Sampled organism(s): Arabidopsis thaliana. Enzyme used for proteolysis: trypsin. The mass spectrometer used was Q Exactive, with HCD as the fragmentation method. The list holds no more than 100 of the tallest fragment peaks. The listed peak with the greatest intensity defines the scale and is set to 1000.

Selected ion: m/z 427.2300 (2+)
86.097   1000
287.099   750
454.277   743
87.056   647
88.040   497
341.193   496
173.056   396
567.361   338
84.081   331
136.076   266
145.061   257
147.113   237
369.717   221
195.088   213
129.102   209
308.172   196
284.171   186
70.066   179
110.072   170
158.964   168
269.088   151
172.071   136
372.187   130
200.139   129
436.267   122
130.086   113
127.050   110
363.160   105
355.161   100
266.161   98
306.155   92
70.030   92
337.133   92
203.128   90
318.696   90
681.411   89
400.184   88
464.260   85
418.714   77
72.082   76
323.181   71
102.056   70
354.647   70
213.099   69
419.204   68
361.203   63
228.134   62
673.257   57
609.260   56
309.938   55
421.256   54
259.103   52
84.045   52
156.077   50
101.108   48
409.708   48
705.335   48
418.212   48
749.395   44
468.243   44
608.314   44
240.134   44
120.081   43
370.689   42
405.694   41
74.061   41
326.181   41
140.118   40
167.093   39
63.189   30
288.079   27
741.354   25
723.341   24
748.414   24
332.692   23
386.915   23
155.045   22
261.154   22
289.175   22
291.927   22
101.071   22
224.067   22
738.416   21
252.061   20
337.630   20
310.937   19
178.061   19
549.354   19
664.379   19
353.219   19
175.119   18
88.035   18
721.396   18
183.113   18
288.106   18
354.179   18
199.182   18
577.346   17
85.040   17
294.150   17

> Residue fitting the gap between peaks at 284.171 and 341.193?
Between the peaks lies a gap of 57.022, matching glycine (G), for which the residue mass is 57.021.

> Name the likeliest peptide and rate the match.
DGNILGHK
Estimated probability: 99%

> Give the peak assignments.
{"y1": 147.11, "y2": 284.17, "y3": 341.19, "y4": 454.28, "y5": 567.36, "y6": 681.41, "y7^2": 369.72, "b2": 173.06, "b3": 287.10, "b4": 400.18, "b7^2": 354.18, "y1-H2O": 129.10, "y1-NH3": 130.09, "y2-H2O": 266.16, "y3-H2O": 323.18, "y4-H2O": 436.27, "y6-NH3": 664.38, "y6-NH3^2": 332.69, "y7-NH3": 721.40, "y7-NH3^2": 361.20, "b2-H2O": 155.05, "b3-H2O": 269.09, "a1": 88.04, "a2": 145.06, "a3": 259.10, "a4": 372.19, "prec-NH3^2": 418.71, "GH-CO internal": 167.09, "GN internal": 172.07, "GH internal": 195.09, "NI-CO internal": 200.14, "NI internal": 228.13, "LGH internal": 308.17, "ILGH internal": 421.26, "immonium K-NH3": 84.08, "immonium L/I": 86.10, "immonium N": 87.06, "immonium K": 101.11, "immonium H": 110.07}

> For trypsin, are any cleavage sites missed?
None were missed.